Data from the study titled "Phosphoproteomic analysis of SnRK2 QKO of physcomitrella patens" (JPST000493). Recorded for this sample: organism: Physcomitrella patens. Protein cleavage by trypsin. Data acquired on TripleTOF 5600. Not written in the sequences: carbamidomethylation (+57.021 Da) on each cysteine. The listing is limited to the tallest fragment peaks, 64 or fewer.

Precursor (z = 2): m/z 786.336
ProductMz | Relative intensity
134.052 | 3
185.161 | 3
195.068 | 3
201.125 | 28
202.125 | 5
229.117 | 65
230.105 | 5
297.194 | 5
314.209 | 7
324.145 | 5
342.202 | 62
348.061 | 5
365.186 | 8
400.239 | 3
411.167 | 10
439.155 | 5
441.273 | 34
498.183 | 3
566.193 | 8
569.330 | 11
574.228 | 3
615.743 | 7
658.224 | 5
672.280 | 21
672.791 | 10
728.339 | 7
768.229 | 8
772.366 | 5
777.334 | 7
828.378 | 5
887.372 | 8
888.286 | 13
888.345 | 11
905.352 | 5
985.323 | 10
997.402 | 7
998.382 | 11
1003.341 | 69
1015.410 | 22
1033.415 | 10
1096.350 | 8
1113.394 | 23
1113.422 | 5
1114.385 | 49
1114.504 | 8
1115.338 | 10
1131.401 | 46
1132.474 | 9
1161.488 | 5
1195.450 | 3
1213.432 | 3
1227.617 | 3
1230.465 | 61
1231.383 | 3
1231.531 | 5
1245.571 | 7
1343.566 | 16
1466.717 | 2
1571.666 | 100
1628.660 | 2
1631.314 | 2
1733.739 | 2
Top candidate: DILVQDTECSS[Phospho]PK - 95%
PTMs: phosphorylation on S11; Molecular formula: C61H103N16O28PS; Calculated mass: 1570.6586 Da; Intensity explained: 75%; Backbone bonds with an ion: 6 of 12; Observed mass: 1570.657 Da
Peak identities: {"a2+": 201.125, "b2+": 229.117, "a3+": 314.209, "b3+": 342.202, "y3+": 411.167, "b4+": 441.273, "b5+": 569.330, "y10++": 615.743, "y5+": 658.224, "y11++": 672.280, "precursor-H2O++": 777.334, "y8-H3PO4+": 905.352, "y8-H2O+": 985.323, "y8+": 1003.341, "y9-H3PO4+": 1033.415, "y9-H2O+": 1113.394, "y9-NH3+": 1114.385, "y9+": 1131.401, "y10-H3PO4+": 1132.474, "b10+": 1161.488, "y10-NH3+": 1213.432, "y10+": 1230.465, "y11-H3PO4+": 1245.571, "y11+": 1343.566, "precursor+": 1571.666}